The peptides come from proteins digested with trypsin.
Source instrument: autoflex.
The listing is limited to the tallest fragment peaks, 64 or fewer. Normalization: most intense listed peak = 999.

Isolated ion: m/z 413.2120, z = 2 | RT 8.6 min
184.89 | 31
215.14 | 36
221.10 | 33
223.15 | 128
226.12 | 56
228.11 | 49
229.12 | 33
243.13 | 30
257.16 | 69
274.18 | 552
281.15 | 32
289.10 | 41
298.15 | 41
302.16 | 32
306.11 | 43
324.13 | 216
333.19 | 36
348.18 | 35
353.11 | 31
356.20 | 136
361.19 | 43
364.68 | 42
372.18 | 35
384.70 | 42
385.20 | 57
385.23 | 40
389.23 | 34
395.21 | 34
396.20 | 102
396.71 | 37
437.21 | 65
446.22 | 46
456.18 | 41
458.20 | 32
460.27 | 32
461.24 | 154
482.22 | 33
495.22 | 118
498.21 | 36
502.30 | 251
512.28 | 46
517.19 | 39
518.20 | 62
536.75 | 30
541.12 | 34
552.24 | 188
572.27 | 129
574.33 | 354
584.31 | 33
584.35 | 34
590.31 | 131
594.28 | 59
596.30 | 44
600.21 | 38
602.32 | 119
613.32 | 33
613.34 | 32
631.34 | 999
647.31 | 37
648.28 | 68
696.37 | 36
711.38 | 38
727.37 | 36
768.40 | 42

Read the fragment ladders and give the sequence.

Neutral mass 824.409 Da (precursor m/z 413.2120, 2+).

The y series is read from the C-terminus and starts from water plus a proton (19.018):
y2 274.18: +255.16 = a gap that fits R + V (order open)
y4 502.30: +228.12 = a gap that fits D + L/I, or E + V (order open)
y5 631.34: +129.04 = E
y6 768.40: +137.06 = H
Last y ion to MH+: 57.02 = G

b series read N-terminus first; origin at a proton (1.007):
b? 324.13: +323.12 = a gap that fits H + W (order open)
b? 437.21: +113.08 = L/I
b? 552.24: +115.03 = D
From the final b ion to the full peptide (MH+, water subtracted): 255.17 = a gap that fits R + V (order open)

The steps fix GHELD{255.16}, where a mass stands for residues that they leave open. Leu and Ile weigh the same, so both are written L.

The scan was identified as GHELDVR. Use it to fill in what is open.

VR accounts for the 255.16 gap (calc. 255.170).
Total: 824.414 Da calculated, 824.409 Da from the precursor.

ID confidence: 0.99
Marked peaks:
| m/z | ion |
|---|---|
| 631.34 | y5 |
| 274.18 | y2 |
| 502.30 | y4 |
| 324.13 | b3 |
| 552.24 | b5 |
| 495.22 | int. HELD |
| 257.16 | y2-NH3 |
| 437.21 | b4 |
| 306.11 | b3-H2O |
| 384.70 | y6++ |
| 768.40 | y6 |
| 372.18 | y3-NH3 |
| 229.12 | int. LD |
| 613.34 | y5-H2O |